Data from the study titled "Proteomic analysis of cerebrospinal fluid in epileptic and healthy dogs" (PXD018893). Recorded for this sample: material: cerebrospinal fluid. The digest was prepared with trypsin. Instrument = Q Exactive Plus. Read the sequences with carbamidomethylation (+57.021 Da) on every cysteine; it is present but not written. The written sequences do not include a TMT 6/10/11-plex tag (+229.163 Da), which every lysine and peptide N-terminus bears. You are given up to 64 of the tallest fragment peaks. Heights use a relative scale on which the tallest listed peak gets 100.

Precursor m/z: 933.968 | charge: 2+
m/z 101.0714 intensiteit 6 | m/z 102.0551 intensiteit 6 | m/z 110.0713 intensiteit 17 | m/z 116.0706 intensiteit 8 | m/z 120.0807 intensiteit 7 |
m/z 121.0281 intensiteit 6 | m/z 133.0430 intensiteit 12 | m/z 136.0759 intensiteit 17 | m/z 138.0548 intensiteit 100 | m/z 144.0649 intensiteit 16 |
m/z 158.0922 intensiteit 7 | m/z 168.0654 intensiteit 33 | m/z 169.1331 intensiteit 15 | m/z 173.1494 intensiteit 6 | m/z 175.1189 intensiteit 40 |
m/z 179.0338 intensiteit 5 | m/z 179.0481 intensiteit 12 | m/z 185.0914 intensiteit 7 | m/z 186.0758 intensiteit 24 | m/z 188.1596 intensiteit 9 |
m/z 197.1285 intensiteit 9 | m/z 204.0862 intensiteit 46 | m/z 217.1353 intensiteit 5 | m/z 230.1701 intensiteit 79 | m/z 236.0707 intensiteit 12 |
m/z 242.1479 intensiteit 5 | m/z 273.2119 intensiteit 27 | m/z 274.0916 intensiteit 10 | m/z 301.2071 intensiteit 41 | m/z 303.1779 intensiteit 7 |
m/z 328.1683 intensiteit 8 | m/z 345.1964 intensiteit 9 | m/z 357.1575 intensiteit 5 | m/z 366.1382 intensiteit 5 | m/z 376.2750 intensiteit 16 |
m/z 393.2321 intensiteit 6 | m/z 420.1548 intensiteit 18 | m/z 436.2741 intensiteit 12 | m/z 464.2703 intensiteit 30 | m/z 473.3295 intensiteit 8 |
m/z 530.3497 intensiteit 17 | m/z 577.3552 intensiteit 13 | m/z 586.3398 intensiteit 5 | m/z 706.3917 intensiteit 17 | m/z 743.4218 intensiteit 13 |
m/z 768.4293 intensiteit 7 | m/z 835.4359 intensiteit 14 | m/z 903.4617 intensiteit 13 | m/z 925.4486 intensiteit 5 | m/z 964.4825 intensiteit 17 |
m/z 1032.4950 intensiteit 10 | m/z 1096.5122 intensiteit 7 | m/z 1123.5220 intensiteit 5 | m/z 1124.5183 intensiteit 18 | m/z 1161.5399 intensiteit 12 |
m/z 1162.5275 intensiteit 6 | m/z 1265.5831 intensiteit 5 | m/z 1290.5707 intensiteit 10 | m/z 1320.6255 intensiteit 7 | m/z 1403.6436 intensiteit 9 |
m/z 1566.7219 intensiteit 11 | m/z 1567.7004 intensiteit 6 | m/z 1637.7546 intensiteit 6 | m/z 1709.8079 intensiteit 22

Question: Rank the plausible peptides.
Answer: {"AYLEEECPVMLQR": "99%"}

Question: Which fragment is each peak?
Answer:
- 101.0714: imm. Q
- 102.0551: imm. E
- 133.0430: imm. C(cam)
- 136.0759: imm. Y
- 158.0922: y1-NH3
- 175.1189: y1
- 230.1701: whole tag
- 273.2119: a1
- 301.2071: b1
- 303.1779: y2
- 328.1683: internal-PVM
- 357.1575: internal-CPV
- 436.2741: a2
- 464.2703: b2
- 577.3552: b3
- 706.3917: b4
- 743.4218: y6
- 835.4359: b5
- 903.4617: y7
- 925.4486: p-NH3 2+
- 964.4825: b6
- 1032.4950: y8
- 1096.5122: a7
- 1124.5183: b7
- 1161.5399: y9
- 1290.5707: y10
- 1320.6255: b9
- 1566.7219: y12